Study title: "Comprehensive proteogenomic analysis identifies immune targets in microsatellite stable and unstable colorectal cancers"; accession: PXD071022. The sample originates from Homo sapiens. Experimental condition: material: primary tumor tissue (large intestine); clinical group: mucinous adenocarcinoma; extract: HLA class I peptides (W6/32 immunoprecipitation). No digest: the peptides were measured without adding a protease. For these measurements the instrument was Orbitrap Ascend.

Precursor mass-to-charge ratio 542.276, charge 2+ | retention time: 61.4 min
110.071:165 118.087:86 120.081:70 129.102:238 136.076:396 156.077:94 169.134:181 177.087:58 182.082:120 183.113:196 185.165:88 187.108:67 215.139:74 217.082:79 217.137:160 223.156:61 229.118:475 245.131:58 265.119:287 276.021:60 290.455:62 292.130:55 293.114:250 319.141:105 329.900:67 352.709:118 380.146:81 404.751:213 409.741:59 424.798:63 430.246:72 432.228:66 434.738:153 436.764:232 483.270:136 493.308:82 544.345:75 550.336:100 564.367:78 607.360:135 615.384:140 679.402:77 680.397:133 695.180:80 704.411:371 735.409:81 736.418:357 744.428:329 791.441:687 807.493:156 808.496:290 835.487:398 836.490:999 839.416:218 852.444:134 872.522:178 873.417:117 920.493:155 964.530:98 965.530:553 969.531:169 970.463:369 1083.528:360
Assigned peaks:
- 118.087: y1
- 550.336: y4
- 607.360: y5
- 704.411: y6
- 352.709: y6^2+
- 791.441: y7
- 920.493: y8
- 293.114: b2
- 380.146: b3
- 265.119: a2
- 136.076: Imm-Y
Candidate: YESPGIYRV, 0.99
PTMs: none | Formula: C50H74N12O15 | Monoisotopic mass: 1082.5397 Da | Share of listed intensity explained: 23% | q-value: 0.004 | Order not fixed by the main ion series: I6-R8